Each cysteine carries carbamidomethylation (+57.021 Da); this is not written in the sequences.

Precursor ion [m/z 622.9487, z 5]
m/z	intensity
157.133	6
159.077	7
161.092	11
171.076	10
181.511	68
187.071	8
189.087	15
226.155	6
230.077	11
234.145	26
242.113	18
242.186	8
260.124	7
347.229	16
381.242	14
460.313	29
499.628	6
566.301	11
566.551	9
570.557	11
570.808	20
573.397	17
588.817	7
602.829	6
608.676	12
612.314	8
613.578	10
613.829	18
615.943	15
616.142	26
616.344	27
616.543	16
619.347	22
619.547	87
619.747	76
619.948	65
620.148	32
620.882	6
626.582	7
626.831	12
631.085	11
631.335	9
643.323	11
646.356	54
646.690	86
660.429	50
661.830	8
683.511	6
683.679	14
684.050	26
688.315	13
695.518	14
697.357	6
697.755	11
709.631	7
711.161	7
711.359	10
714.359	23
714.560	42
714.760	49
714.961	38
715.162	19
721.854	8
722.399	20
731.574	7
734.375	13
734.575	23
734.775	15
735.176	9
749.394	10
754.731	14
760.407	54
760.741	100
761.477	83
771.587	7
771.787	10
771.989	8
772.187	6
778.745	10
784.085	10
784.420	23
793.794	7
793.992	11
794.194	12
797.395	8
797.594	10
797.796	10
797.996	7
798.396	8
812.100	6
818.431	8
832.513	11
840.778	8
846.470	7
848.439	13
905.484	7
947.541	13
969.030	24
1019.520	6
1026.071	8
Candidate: IKDVM[Oxidation]TPKPITVRPETNLNDATSILISK
Match probability: 0.90
Elemental formula: C136H236N36O44S; Monoisotopic mass: 3109.7057 Da; Intensity explained: 50%; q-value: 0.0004; From protein: CBS domain-containing protein (CHLRE_09g405800v5, A8J820); Residues: 131-158; Taxon: Chlamydomonas reinhardtii; Observed mass: 3109.707 Da; Residues the ladder does not order: I1-K2, D3-N17, S27-K28
Peak annotations: 234.145: y2, 347.229: y3, 460.313: y4, 573.397: y5, 660.429: y6, 761.477: y7, 381.242: y7^2, 832.513: y8, 947.541: y9, 242.186: b2, 969.030: b17^2, 646.356: b17^3, 684.050: b18^3, 760.407: b20^3, 784.085: b21^3, 619.347: parent-H2O^5, 619.547: parent-NH3^5, 242.113: ATS-H2O internal, 260.124: ATS internal, 619.747: parent-NH3^5+i, 619.948: parent-NH3^5+2i, 620.148: parent-NH3^5+3i, 646.690: b17^3+i, 760.741: b20^3+i, 784.420: b21^3+i

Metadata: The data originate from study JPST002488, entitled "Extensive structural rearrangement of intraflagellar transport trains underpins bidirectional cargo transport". The sample was sourced from Chlamydomonas reinhardtii. The proteins underwent trypsin digestion. The mass spectrometer was Orbitrap Eclipse.